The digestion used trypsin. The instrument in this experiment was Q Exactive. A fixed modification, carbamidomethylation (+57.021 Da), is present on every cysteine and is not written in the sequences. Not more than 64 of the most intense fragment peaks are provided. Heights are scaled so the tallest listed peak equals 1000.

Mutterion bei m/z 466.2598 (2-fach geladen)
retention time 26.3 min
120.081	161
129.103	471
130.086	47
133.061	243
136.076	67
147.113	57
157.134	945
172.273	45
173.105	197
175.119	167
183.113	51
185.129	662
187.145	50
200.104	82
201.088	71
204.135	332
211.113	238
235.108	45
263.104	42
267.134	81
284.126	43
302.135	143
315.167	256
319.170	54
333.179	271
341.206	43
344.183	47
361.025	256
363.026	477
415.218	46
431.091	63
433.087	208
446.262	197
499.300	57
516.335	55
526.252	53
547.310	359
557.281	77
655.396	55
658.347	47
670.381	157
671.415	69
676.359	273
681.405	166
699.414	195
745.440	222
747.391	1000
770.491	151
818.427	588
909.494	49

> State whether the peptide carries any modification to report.
No, nothing to report.

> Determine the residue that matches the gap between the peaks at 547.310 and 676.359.
The separation is 129.049, consistent with glutamate (E) at residue mass 129.043.

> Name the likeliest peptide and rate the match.
LAAETLEGK (0.99)

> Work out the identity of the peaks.
147.113  y1
204.135  y2
333.179  y3
446.262  y4
547.310  y5
676.359  y6
747.391  y7
818.427  y8
185.129  b2
129.103  y1-H2O
130.086  y1-NH3
315.167  y3-H2O
658.347  y6-H2O
157.134  a2
201.088  internal-AE
284.126  internal-AET-H2O
302.135  internal-AET
344.183  internal-ETL
415.218  internal-AETL

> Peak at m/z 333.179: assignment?
The signal at m/z 333.179 is annotated y3: the last 3 residues (EGK), charge 1+.

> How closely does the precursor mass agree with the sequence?
With a calculated m/z of 466.2584, the error comes to +3.0 ppm.

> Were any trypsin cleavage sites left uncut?
No missed sites.